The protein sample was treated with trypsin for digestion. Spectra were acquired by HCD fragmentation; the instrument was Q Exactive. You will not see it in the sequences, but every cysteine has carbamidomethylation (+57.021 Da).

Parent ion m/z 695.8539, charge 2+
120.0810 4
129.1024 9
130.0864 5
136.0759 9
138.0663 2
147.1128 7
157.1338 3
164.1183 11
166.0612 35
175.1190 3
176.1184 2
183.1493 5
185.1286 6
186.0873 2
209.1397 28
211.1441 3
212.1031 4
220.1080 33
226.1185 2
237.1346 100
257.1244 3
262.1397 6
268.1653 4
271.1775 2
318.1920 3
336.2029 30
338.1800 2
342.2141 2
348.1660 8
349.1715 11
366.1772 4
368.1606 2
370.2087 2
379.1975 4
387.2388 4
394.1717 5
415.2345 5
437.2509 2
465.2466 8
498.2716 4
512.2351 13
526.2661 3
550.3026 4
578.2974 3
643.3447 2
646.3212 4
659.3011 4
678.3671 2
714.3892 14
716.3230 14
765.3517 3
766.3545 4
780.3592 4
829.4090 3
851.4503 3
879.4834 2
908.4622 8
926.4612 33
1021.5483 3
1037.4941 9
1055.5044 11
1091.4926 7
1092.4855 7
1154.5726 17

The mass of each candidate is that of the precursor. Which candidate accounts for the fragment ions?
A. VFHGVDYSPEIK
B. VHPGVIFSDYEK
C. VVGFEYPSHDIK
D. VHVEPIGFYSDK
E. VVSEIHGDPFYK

Result: D, VHVEPIGFYSDK. Ion matches (b and y): 2 for A, 4 for B, 2 for C, 14 for D and 2 for E.

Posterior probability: 99%
Fragment ions: 120.0810 [immonium F], 129.1024 [y1-H2O], 130.0864 [y1-NH3], 136.0759 [immonium Y], 147.1128 [y1], 183.1493 [int. PI-CO], 209.1397 [a2], 211.1441 [int. PI], 237.1346 [b2], 262.1397 [y2], 268.1653 [int. PIG], 318.1920 [b3-H2O], 336.2029 [b3], 348.1660 [int. HVE-H2O], 349.1715 [y3], 366.1772 [int. HVE], 368.1606 [int. GFY], 415.2345 [int. PIGF], 437.2509 [a4], 465.2466 [b4], 512.2351 [y4], 578.2974 [int. PIGFY], 646.3212 [y11^2], 659.3011 [y5], 714.3892 [b7-H2O], 716.3230 [y6], 829.4090 [y7], 926.4612 [y8], 1037.4941 [y9-H2O], 1055.5044 [y9], 1154.5726 [y10]